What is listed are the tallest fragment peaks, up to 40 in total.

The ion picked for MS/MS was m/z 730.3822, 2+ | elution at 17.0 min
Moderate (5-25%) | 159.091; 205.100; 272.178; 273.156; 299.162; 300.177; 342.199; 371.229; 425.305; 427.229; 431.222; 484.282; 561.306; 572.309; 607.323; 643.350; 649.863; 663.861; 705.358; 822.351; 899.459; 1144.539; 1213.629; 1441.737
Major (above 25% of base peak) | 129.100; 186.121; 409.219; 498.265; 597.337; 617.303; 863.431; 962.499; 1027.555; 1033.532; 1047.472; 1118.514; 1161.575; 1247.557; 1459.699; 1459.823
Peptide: [Acetyl]-AGKQAVSASGKWLD 99%
PTMs: acetylation on the N-terminus
Molecular formula: C64H102N18O21
Calculated mass: 1458.7467 Da
Precursor mass error: +2.2 ppm
Matched intensity: 44%
Bonds covered: 9 of 13
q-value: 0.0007
From protein: Cytochrome b-c1 complex subunit 7 (UQCRB, P14927)
Location: 2-15
Organism: Homo sapiens
Neutral mass: 1458.750 Da
Residues the ladder does not order: A1-K3, S7-A8, S9-G10
Ion assignments: 159.09 = W immonium; 186.12 = GK internal; 273.16 = SGK internal; 409.22 = b4-H2O; 427.23 = b4; 498.27 = b5; 561.31 = y4; 597.34 = b6; 607.32 = b12++; 663.86 = b13++; 705.36 = y6; 863.43 = y8; 899.46 = b10; 962.50 = y9; 1027.56 = b11; 1033.53 = y10; 1144.54 = y11-NH3; 1161.58 = y11; 1213.63 = b12

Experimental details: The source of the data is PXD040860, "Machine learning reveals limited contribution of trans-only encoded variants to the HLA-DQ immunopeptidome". Organism(s): Homo sapiens. The sample: run type: fraction series; strain: IHW09013; material: HLA-homozygous B lymphoblastoid cells; medium: RPMI with 15% fetal bovine serum and sodium pyruvate; extract: HLA-DQ-bound peptides (SPVL3 antibody affinity eluate); fraction: RP-HPLC fraction 27. Take into account that no protease digestion was applied to these peptides. Which instrument? TripleTOF 5600.